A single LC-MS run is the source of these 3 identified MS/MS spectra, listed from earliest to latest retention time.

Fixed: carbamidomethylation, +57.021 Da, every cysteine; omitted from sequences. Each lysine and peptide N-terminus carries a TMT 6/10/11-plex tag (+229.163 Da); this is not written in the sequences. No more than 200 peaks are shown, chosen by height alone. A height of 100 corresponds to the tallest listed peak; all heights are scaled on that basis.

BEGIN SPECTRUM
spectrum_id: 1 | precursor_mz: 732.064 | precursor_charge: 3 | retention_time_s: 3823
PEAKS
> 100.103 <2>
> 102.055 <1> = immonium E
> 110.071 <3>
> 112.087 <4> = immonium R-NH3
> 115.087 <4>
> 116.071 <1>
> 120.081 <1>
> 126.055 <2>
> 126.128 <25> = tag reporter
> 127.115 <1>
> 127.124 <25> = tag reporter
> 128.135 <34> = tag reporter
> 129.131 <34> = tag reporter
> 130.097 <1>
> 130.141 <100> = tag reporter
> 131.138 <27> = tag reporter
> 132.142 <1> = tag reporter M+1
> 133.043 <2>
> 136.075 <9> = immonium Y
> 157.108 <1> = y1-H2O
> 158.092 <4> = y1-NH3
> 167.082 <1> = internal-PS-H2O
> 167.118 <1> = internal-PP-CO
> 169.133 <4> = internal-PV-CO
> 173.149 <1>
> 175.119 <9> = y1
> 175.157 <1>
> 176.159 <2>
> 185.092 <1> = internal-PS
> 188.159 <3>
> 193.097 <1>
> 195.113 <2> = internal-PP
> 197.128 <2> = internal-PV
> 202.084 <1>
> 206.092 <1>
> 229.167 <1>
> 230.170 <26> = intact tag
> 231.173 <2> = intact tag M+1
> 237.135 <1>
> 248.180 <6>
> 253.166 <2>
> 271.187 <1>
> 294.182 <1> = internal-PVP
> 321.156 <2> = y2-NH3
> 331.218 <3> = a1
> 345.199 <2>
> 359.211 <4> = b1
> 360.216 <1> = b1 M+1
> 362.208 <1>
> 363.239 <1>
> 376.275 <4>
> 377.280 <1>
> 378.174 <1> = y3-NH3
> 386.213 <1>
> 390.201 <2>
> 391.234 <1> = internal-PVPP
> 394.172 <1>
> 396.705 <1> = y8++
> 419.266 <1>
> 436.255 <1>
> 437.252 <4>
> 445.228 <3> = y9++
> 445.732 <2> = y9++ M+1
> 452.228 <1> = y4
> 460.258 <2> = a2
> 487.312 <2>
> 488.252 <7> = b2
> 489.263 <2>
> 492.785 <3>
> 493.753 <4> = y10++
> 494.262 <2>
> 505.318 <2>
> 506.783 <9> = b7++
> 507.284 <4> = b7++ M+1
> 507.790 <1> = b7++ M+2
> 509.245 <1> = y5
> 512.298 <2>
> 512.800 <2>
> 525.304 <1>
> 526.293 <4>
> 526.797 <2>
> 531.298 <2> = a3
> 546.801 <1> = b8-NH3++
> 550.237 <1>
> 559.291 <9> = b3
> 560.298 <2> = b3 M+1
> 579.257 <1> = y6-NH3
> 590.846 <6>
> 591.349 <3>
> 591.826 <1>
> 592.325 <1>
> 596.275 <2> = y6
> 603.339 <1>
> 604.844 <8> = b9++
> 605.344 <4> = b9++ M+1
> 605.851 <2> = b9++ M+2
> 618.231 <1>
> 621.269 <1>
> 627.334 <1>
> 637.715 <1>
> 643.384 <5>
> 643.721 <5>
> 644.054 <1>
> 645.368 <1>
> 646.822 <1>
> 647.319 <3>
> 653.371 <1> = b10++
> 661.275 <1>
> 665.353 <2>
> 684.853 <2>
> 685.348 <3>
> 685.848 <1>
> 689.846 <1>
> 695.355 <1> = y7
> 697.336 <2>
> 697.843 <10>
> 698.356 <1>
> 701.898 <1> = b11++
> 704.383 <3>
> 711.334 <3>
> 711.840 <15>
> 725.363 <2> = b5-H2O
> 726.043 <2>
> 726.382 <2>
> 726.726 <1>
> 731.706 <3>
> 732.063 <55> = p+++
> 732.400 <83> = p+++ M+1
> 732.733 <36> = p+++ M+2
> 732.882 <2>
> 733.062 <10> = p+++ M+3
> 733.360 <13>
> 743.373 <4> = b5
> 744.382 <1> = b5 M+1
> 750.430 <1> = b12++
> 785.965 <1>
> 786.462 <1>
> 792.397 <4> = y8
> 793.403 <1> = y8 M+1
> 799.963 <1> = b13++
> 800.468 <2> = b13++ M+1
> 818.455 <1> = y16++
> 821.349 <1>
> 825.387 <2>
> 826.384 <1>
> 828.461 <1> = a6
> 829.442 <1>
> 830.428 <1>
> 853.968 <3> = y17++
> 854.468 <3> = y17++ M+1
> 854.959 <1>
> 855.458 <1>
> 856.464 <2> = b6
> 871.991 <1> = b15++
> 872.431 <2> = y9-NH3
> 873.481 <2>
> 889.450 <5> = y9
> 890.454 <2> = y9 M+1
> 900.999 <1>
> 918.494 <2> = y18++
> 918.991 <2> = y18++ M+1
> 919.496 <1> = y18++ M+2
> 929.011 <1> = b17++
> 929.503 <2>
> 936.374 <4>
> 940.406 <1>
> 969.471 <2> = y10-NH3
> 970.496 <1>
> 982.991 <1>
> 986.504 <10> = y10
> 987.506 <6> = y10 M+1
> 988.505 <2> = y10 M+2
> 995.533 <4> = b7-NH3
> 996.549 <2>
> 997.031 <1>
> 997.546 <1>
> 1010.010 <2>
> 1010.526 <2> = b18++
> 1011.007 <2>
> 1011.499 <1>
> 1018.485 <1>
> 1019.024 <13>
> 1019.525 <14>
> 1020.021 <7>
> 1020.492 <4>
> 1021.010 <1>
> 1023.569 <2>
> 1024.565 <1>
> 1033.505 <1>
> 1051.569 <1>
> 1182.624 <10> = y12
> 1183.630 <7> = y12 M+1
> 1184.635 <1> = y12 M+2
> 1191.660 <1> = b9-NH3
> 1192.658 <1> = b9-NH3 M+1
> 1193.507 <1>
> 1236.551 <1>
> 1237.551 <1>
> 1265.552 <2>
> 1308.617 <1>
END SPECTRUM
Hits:
1. EEAPSLRPVPPPVSGGGYR, 0.99

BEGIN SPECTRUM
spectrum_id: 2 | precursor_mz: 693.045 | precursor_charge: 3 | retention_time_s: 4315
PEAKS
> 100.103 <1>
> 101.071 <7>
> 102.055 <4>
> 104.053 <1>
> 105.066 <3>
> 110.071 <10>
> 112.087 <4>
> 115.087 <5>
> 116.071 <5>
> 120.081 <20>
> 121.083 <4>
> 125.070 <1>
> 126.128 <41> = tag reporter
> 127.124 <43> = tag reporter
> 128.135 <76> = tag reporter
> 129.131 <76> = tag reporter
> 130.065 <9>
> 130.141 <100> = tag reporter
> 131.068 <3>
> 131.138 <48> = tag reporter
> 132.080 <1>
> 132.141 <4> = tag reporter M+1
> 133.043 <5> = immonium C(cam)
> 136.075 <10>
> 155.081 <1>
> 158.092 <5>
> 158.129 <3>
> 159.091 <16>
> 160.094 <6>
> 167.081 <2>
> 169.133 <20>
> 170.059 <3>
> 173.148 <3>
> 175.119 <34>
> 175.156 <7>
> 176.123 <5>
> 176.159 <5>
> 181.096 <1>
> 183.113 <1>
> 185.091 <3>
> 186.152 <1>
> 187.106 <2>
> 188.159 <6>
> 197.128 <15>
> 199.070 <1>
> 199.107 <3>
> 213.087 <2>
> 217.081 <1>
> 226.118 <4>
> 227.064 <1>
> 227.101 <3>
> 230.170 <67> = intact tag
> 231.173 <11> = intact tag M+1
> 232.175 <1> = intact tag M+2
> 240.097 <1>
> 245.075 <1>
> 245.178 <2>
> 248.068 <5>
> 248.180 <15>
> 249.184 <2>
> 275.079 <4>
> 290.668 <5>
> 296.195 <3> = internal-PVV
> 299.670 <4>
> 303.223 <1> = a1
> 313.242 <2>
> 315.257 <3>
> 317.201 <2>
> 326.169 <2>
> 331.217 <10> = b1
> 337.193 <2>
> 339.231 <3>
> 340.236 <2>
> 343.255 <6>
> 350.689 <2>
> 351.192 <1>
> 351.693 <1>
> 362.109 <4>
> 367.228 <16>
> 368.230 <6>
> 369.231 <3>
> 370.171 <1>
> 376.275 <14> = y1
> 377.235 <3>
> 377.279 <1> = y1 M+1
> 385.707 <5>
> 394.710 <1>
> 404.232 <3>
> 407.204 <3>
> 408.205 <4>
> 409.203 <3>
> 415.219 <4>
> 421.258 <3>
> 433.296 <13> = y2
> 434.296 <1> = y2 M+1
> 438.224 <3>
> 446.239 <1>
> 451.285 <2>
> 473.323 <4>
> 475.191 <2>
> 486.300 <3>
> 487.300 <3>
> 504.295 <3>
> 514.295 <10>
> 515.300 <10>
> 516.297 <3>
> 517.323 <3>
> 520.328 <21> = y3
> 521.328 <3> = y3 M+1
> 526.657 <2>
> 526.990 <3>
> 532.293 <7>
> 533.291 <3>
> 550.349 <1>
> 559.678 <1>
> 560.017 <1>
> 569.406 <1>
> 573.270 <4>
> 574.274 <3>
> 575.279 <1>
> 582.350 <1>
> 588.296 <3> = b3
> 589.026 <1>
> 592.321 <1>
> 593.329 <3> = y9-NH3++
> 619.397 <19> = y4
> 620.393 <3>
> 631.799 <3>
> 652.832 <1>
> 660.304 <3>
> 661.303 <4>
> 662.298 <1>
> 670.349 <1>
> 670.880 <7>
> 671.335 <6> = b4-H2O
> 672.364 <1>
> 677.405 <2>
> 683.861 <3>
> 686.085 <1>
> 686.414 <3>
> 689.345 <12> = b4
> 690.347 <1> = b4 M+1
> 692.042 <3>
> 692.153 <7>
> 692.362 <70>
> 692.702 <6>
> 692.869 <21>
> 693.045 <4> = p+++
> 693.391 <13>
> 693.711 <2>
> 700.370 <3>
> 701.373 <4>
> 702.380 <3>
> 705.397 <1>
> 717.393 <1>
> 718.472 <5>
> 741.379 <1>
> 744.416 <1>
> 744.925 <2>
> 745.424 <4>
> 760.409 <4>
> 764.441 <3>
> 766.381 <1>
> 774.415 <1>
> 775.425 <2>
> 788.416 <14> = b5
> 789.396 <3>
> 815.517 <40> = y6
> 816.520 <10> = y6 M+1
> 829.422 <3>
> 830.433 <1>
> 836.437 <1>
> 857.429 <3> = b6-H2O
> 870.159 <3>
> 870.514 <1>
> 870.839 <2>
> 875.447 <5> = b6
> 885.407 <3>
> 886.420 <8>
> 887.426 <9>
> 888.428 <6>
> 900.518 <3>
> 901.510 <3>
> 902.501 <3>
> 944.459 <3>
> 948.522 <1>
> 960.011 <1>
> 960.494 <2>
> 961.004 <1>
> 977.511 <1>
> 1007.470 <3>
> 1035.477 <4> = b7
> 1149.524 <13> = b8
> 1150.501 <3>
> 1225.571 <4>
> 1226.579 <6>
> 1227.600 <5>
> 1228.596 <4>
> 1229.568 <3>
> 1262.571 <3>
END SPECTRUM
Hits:
1. TPCTVSCNIPVVSGK, 0.99

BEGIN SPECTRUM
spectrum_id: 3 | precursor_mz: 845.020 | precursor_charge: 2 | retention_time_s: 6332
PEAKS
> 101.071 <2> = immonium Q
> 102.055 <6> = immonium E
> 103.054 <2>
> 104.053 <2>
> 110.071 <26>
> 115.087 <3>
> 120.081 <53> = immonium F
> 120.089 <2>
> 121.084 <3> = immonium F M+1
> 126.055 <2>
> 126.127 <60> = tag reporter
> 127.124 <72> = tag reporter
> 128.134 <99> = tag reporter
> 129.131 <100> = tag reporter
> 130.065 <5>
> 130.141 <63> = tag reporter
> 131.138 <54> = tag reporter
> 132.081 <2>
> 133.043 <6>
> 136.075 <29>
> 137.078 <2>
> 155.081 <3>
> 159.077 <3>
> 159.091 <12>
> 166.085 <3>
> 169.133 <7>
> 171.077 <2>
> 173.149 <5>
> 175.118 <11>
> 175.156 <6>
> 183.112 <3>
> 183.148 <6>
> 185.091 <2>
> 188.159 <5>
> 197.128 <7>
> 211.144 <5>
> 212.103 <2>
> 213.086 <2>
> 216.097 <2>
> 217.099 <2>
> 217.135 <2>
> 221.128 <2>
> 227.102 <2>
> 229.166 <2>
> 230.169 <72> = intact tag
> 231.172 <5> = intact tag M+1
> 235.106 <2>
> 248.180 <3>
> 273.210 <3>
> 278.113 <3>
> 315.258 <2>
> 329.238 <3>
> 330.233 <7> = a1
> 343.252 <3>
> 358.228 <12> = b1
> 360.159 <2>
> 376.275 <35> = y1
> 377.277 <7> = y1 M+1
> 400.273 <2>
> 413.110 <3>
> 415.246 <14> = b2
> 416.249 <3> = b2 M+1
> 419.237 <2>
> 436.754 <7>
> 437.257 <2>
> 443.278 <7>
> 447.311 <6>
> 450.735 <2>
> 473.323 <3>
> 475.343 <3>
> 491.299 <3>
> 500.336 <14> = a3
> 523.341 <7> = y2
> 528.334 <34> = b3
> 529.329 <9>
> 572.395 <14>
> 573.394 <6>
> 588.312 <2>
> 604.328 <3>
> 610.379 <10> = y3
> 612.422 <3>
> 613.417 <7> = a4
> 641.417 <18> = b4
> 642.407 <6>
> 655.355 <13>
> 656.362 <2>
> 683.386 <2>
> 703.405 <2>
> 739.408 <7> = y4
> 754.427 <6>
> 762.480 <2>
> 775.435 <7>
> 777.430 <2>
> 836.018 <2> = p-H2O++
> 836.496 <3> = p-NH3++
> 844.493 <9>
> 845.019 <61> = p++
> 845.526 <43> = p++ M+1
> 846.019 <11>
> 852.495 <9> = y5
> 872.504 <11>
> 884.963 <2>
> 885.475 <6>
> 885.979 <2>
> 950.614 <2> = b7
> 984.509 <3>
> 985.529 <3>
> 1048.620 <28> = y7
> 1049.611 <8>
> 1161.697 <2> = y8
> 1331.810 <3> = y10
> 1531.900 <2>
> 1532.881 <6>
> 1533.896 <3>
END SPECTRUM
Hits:
1. QGLLPVLESFK, 0.99

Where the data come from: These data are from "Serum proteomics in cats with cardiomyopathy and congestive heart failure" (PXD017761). The sample is from Felis catus. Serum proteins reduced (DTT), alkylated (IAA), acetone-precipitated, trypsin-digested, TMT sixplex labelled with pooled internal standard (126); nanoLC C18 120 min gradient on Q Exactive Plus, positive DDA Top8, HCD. The protease here was trypsin.